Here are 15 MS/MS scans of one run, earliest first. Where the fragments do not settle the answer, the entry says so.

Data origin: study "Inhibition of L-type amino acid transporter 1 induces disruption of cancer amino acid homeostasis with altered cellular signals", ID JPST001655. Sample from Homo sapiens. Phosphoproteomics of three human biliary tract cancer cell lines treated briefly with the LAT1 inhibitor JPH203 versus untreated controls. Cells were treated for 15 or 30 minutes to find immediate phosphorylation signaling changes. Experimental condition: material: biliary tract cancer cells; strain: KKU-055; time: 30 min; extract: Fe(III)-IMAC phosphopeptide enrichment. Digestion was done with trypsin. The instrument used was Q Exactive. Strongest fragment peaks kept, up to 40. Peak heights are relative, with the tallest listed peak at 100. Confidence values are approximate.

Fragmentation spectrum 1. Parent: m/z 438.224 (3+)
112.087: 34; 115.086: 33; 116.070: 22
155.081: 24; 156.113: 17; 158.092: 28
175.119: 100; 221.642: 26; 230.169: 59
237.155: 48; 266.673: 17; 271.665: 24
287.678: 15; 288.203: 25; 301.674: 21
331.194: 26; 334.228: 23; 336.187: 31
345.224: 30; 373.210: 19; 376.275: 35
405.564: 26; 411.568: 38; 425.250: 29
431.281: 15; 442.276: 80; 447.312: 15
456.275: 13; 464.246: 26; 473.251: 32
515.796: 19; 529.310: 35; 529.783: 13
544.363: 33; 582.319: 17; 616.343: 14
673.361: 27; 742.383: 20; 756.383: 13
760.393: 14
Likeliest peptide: (+229.16)-SRS(+79.97)GSSPGLR, high; (+229.16)-S(+79.97)RSGSSPGLR, very low
The peaks do not settle the modification site.
Ions assigned (first sequence): 175.119 y1 | 288.203 y2 | 345.224 y3 | 442.276 y4 | 221.642 y4^2 | 529.310 y5 | 616.343 y6 | 673.361 y7 | 237.155 b2^2 | 158.092 y1-NH3 | 425.250 y4-NH3 | 742.383 y8-H3PO4 | 456.275 b2-NH3 | 271.665 b3-H3PO4^2 | 464.246 b8-H3PO4^2 | 405.564 prec-H3PO4^3 | 155.081 internal PG | 112.087 imm. R-NH3 | 230.169 intact tag

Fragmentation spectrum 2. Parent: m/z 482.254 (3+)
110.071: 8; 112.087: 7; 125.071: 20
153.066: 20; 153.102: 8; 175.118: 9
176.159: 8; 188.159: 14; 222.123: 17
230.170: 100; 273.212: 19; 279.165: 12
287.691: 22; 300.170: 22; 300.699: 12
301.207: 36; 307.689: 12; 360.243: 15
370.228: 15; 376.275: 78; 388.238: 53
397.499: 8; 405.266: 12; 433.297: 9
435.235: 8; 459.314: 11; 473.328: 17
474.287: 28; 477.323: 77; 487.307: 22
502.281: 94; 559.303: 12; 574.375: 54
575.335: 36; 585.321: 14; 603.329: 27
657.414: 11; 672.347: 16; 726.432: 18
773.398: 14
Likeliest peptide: (+229.16)-ASNTST(+79.97)PTK(+229.16), moderate; (+229.16)-ASNTS(+79.97)TPTK(+229.16), very low
The peaks do not settle the modification site.
Ions assigned (first sequence): 376.275 y1 | 477.323 y2 | 574.375 y3 | 287.691 y3^2 | 301.207 b1 | 388.238 b2 | 502.281 b3 | 603.329 b4 | 459.314 y2-H2O | 657.414 y4-H3PO4 | 370.228 b2-H2O | 585.321 b4-H2O | 672.347 b5-H2O | 773.398 b6-H3PO4 | 273.212 a1 | 360.243 a2 | 474.287 a3 | 575.335 a4 | 230.170 intact tag

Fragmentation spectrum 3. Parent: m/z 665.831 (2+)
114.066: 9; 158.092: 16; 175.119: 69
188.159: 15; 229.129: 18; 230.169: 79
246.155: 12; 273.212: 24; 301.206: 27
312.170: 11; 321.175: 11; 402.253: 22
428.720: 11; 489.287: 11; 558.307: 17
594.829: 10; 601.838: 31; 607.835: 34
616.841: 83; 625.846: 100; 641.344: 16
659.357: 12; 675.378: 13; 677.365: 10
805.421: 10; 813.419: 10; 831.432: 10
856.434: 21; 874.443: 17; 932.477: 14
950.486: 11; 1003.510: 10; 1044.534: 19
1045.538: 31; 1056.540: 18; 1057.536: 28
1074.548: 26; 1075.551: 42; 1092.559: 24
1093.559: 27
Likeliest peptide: (+229.16)-ATSSTQS(+79.97)LAR, high; (+229.16)-ATSS(+79.97)TQSLAR, very low
The peaks do not settle the modification site.
Ions assigned (first sequence): 175.119 y1 | 246.155 y2 | 301.206 b1 | 402.253 b2 | 489.287 b3 | 677.365 b5 | 805.421 b6 | 158.092 y1-NH3 | 229.129 y2-NH3 | 831.432 y8-H3PO4 | 932.477 y9-H3PO4 | 558.307 b4-H2O | 659.357 b5-H2O | 874.443 b7-H3PO4 | 273.212 a1 | 616.841 prec-H3PO4^2 | 230.169 intact tag

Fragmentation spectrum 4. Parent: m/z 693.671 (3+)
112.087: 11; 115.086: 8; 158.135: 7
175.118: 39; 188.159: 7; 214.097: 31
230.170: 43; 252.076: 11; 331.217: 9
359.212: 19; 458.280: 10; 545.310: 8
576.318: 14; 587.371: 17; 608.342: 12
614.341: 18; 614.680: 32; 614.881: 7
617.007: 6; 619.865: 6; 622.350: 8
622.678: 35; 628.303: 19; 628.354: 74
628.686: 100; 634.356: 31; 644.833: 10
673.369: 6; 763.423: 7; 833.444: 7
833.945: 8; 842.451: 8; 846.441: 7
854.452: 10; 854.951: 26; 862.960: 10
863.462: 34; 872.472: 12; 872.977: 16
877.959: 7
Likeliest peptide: (+229.16)-EVSQS(+79.97)RK(+229.16)PS(+79.97)ASER, low; (+229.16)-EVSQS(+79.97)RK(+229.16)PSAS(+79.97)ER, very low
The peaks do not settle the modification site.
Ions assigned (first sequence): 175.118 y1 | 359.212 b1 | 458.280 b2 | 545.310 b3 | 673.369 b4 | 628.303 y6-H3PO4 | 331.217 a1 | 112.087 imm. R-NH3 | 230.170 intact tag

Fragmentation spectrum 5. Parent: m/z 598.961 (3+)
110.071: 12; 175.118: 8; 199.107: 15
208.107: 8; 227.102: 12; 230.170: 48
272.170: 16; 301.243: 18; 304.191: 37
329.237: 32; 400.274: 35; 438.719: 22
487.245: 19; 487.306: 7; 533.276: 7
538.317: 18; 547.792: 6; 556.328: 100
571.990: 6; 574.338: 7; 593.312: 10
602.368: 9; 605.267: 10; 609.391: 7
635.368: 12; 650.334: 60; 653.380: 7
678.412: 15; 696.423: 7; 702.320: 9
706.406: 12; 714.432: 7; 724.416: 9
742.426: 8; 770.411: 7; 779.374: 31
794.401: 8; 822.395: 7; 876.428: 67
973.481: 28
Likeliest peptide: (+229.16)-VASS(+79.97)PAPPEGPSHPR, very high
Ions assigned: 175.118 y1 | 272.170 y2 | 593.312 y5 | 650.334 y6 | 779.374 y7 | 876.428 y8 | 438.719 y8^2 | 973.481 y9 | 487.245 y9^2 | 329.237 b1 | 400.274 b2 | 487.306 b3 | 822.395 b6 | 556.328 b4-H3PO4 | 653.380 b5-H3PO4 | 724.416 b6-H3PO4 | 301.243 a1 | 794.401 a6 | 199.107 internal PE-CO | 227.102 internal PE | 605.267 internal PEGPSH | 110.071 imm. H | 230.170 intact tag

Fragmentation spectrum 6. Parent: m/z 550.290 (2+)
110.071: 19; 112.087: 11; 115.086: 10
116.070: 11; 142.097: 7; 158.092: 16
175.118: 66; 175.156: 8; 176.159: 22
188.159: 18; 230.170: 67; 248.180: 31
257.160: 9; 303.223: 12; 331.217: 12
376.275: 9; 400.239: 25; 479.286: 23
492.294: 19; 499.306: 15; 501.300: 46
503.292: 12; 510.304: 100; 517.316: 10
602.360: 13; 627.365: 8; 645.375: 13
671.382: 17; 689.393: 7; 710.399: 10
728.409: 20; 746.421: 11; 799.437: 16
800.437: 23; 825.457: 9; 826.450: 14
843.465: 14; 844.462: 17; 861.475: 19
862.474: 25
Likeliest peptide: (+229.16)-TS(+79.97)VAGTVR, high
Ions assigned: 175.118 y1 | 503.292 y5 | 602.360 y6 | 331.217 b1 | 158.092 y1-NH3 | 257.160 y2-NH3 | 671.382 y7-H3PO4 | 400.239 b2-H3PO4 | 499.306 b3-H3PO4 | 627.365 b5-H3PO4 | 728.409 b6-H3PO4 | 303.223 a1 | 501.300 prec-H3PO4^2 | 112.087 imm. R-NH3 | 230.170 intact tag

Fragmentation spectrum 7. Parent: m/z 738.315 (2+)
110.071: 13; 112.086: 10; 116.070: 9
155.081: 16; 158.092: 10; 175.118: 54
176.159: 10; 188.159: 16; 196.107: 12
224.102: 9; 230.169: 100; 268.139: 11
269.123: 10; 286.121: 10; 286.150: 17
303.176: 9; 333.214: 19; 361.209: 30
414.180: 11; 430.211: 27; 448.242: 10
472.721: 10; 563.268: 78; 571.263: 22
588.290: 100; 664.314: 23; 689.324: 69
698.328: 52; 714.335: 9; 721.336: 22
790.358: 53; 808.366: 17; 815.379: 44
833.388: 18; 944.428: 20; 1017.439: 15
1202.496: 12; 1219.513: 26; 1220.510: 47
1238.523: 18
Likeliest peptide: (+229.16)-MSDTGS(+79.97)PGMQR, very high
Ions assigned: 175.118 y1 | 303.176 y2 | 588.290 y5 | 361.209 b1 | 448.242 b2 | 563.268 b3 | 664.314 b4 | 721.336 b5 | 158.092 y1-NH3 | 286.150 y2-NH3 | 571.263 y5-NH3 | 714.335 y7-H3PO4 | 815.379 y8-H3PO4 | 1017.439 y10-H3PO4 | 790.358 b6-H3PO4 | 944.428 b8-H3PO4 | 333.214 a1 | 689.324 prec-H3PO4^2 | 155.081 internal PG | 286.121 internal PGM | 414.180 internal PGMQ | 112.086 imm. R-NH3 | 230.169 intact tag

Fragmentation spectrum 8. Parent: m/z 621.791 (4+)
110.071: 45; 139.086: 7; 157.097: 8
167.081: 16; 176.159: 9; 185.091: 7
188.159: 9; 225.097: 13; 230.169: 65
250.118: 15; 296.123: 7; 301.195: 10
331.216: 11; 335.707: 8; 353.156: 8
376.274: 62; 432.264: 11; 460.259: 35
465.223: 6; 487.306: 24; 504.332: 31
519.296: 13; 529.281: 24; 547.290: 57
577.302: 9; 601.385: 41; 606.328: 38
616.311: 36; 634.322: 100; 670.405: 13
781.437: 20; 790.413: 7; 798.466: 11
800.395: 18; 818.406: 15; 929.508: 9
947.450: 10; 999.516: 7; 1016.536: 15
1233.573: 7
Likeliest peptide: (+229.16)-TESSPSEASQHSMQS(+79.97)PQK(+229.16), very high
Ions assigned: 376.274 y1 | 504.332 y2 | 601.385 y3 | 301.195 y3^2 | 331.216 b1 | 460.259 b2 | 547.290 b3 | 634.322 b4 | 818.406 b6 | 947.450 b7 | 1233.573 b10 | 487.306 y2-NH3 | 670.405 y4-H3PO4 | 335.707 y4-H3PO4^2 | 798.466 y5-H3PO4 | 929.508 y6-H3PO4 | 1016.536 y7-H3PO4 | 577.302 y8-H3PO4^2 | 529.281 b3-H2O | 616.311 b4-H2O | 800.395 b6-H2O | 432.264 a2 | 519.296 a3 | 606.328 a4 | 790.413 a6 | 157.097 internal SP-CO | 167.081 internal SP-H2O | 185.091 internal SP | 225.097 internal HS | 353.156 internal SQH | 110.071 imm. H | 230.169 intact tag

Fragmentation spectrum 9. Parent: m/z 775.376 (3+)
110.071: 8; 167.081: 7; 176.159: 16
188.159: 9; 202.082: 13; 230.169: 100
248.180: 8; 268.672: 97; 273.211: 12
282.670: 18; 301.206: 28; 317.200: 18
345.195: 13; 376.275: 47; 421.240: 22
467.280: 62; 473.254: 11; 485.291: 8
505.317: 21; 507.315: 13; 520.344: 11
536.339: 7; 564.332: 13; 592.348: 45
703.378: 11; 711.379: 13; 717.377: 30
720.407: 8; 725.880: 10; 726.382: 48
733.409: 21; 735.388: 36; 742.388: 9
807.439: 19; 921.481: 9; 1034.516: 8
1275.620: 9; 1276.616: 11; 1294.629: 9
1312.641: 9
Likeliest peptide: (+229.16)-APS(+79.97)PPPTASNSSNSQSEK(+229.16), high; (+229.16)-APSPPPT(+79.97)ASNSSNSQSEK(+229.16), very low
The peaks do not settle the modification site.
Ions assigned (first sequence): 376.275 y1 | 505.317 y2 | 592.348 y3 | 720.407 y4 | 807.439 y5 | 921.481 y6 | 301.206 b1 | 703.378 y4-NH3 | 467.280 b3-H3PO4 | 564.332 b4-H3PO4 | 273.211 a1 | 230.169 intact tag

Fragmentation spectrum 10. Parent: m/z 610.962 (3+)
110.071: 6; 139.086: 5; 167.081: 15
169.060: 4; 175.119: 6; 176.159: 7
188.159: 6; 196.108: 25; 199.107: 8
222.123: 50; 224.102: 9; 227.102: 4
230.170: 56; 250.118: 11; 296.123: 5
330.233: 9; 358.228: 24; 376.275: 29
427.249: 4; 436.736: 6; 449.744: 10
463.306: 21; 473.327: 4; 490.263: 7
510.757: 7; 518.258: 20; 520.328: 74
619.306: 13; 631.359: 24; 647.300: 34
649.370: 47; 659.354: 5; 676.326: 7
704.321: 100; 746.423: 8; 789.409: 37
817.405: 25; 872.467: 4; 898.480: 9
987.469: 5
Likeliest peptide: (+229.16)-QC(+57.02)EGITS(+79.97)PEGSK(+229.16), moderate; (+229.16)-QC(+57.02)EGIT(+79.97)SPEGSK(+229.16), very low
The peaks do not settle the modification site.
Ions assigned (first sequence): 376.275 y1 | 463.306 y2 | 520.328 y3 | 649.370 y4 | 746.423 y5 | 358.228 b1 | 518.258 b2 | 647.300 b3 | 704.321 b4 | 817.405 b5 | 631.359 y4-H2O | 987.469 b7-H3PO4 | 330.233 a1 | 490.263 a2 | 619.306 a3 | 676.326 a4 | 789.409 a5 | 199.107 internal PE-CO | 227.102 internal PE | 230.170 intact tag

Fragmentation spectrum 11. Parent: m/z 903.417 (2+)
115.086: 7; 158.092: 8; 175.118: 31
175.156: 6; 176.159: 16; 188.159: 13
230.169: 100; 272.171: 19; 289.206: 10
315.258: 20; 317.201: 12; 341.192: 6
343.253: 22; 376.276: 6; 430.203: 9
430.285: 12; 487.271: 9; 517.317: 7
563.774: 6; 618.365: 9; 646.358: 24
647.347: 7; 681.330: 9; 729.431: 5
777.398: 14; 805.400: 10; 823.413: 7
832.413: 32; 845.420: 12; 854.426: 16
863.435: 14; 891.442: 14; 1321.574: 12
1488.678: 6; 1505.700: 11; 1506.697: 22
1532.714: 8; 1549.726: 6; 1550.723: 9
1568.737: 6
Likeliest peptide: (+229.16)-LSSEMNTS(+79.97)TVNSAR, moderate; (+229.16)-LSSEMNT(+79.97)STVNSAR, very low
The peaks do not settle the modification site.
Ions assigned (first sequence): 175.118 y1 | 647.347 y6 | 343.253 b1 | 430.285 b2 | 517.317 b3 | 646.358 b4 | 777.398 b5 | 891.442 b6 | 158.092 y1-NH3 | 430.203 y4-NH3 | 315.258 a1 | 618.365 a4 | 854.426 prec-H3PO4^2 | 230.169 intact tag

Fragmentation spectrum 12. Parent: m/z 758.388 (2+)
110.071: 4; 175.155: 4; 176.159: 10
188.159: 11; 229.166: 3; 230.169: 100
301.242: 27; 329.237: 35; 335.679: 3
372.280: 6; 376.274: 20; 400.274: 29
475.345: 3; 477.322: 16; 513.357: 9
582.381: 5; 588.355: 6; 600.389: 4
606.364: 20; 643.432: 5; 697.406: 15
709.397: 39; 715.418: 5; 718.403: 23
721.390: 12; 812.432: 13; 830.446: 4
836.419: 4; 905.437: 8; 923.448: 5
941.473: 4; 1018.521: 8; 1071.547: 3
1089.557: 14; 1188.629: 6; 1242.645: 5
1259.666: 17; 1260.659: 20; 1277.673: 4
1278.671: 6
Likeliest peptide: (+229.16)-VALS(+79.97)DDETK(+229.16), very high
Ions assigned: 376.274 y1 | 477.322 y2 | 606.364 y3 | 721.390 y4 | 836.419 y5 | 329.237 b1 | 400.274 b2 | 513.357 b3 | 588.355 y3-H2O | 905.437 y6-H3PO4 | 1018.521 y7-H3PO4 | 1089.557 y8-H3PO4 | 582.381 b4-H3PO4 | 697.406 b5-H3PO4 | 812.432 b6-H3PO4 | 941.473 b7-H3PO4 | 301.242 a1 | 372.280 a2 | 709.397 prec-H3PO4^2 | 230.169 intact tag

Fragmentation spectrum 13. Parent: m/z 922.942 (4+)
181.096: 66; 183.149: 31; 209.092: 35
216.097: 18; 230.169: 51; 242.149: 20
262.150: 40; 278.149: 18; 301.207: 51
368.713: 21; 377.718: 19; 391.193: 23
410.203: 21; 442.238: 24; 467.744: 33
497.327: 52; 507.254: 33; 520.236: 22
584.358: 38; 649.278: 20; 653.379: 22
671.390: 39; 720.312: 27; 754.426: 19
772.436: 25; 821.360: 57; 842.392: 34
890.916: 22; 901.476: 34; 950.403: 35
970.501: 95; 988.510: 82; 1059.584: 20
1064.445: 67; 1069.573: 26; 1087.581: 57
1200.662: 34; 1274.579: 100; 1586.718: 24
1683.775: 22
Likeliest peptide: (+229.16)-APVSSTESVIQSNT(+79.97)PTPPPSQPLNETAEEESR, low; (+229.16)-APVSSTESVIQSNTPT(+79.97)PPPSQPLNETAEEESR, very low; (+229.16)-APVSSTESVIQS(+79.97)NTPTPPPSQPLNETAEEESR, very low
The peaks do not settle the modification site.
Ions assigned (first sequence): 262.150 y2 | 391.193 y3 | 520.236 y4 | 649.278 y5 | 720.312 y6 | 821.360 y7 | 950.403 y8 | 1064.445 y9 | 1274.579 y11 | 1586.718 y14 | 1683.775 y15 | 842.392 y15^2 | 890.916 y16^2 | 301.207 b1 | 497.327 b3 | 584.358 b4 | 671.390 b5 | 772.436 b6 | 901.476 b7 | 988.510 b8 | 1087.581 b9 | 1200.662 b10 | 653.379 b5-H2O | 754.426 b6-H2O | 970.501 b8-H2O | 1069.573 b9-H2O | 1059.584 a9 | 216.097 internal QS | 242.149 internal IQ | 410.203 internal PPSQ | 507.254 internal PPPSQ | 230.169 intact tag

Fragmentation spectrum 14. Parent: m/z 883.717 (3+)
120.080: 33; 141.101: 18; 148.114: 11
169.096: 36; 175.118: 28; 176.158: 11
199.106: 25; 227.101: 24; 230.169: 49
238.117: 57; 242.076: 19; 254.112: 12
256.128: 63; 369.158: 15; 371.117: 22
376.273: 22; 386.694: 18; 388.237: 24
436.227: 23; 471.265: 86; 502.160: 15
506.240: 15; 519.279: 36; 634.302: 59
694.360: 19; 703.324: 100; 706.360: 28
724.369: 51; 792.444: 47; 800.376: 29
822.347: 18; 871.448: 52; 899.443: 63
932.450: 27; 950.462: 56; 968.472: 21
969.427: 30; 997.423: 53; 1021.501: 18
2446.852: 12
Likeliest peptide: (+229.16)-SAMDS(+79.97)PVPASMFAPEPSS(+79.97)PGAAR, moderate; (+229.16)-SAMDS(+79.97)PVPASMFAPEPS(+79.97)SPGAAR, very low
The peaks do not settle the modification site.
Ions assigned (first sequence): 175.118 y1 | 471.265 y5 | 822.347 y8 | 388.237 b2 | 519.279 b3 | 634.302 b4 | 997.423 b7 | 724.369 y8-H3PO4 | 950.462 y10-H3PO4 | 1021.501 y11-H3PO4 | 703.324 b5-H3PO4 | 800.376 b6-H3PO4 | 899.443 b7-H3PO4 | 969.427 a7 | 141.101 internal PA-CO | 169.096 internal PA | 199.106 internal PE-CO | 227.101 internal PE | 238.117 internal PAS-H2O | 256.128 internal PAS | 120.080 imm. F | 230.169 intact tag

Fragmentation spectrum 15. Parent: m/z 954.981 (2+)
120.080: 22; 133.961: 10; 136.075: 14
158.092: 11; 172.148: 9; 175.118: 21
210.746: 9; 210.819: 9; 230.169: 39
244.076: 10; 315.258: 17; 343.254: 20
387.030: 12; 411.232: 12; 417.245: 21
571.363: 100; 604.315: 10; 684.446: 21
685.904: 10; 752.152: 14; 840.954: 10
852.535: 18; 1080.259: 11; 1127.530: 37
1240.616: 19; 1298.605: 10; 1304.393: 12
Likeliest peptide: (+229.16)-LLDLPAAAS(+79.97)SEDIER, low; (+229.16)-LLDLPAAASS(+79.97)EDIER, low
The peaks do not settle the modification site.
Ions assigned (first sequence): 175.118 y1 | 417.245 y3 | 343.254 b1 | 571.363 b3 | 684.446 b4 | 852.535 b6 | 158.092 y1-NH3 | 1127.530 y11-H3PO4 | 1240.616 y12-H3PO4 | 315.258 a1 | 230.169 intact tag